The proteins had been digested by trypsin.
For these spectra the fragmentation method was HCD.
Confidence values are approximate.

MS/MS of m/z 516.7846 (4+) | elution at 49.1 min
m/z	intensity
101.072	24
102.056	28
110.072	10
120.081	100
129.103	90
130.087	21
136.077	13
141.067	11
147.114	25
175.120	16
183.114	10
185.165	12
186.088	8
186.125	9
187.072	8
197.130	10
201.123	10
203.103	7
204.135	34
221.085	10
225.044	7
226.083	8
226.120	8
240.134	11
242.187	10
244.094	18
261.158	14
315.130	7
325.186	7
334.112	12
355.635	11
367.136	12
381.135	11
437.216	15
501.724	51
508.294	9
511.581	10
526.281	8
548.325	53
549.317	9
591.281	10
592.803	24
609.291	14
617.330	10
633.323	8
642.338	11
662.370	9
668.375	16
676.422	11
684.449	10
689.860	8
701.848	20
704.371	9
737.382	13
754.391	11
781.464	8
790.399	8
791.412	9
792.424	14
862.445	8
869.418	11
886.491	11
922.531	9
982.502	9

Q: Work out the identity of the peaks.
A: 147.114 (y(1) +K); 261.158 (y(2) +N); 617.330 (y(5) +DIQ); 754.391 (y(6) +H); 869.418 (y(7) +D); 982.502 (y(8) +L); 592.803 (y(10)++ +TT); 642.338 (y(11)++ +V); 242.187 (b(2) +IK); 668.375 (b(6)); 781.464 (b(7) +I); 129.103 (y(1)-H2O); 130.087 (y(1)-NH3); 101.072 (imm. Q); 110.072 (imm. H)

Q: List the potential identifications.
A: IKNPSQIVTTLDHDIQNK [high, 99%]

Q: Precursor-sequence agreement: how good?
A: The calculated m/z equals 516.7826; accordingly, the error equals +4.0 ppm.

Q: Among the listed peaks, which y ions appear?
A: y1, y2, y5, y6, y7, y8, y10 and y11.

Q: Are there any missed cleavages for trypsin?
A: 1 found, after K2.

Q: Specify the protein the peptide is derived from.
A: Homoaconitase, mitochondrial (LYS4, P49367), residues 75 to 92.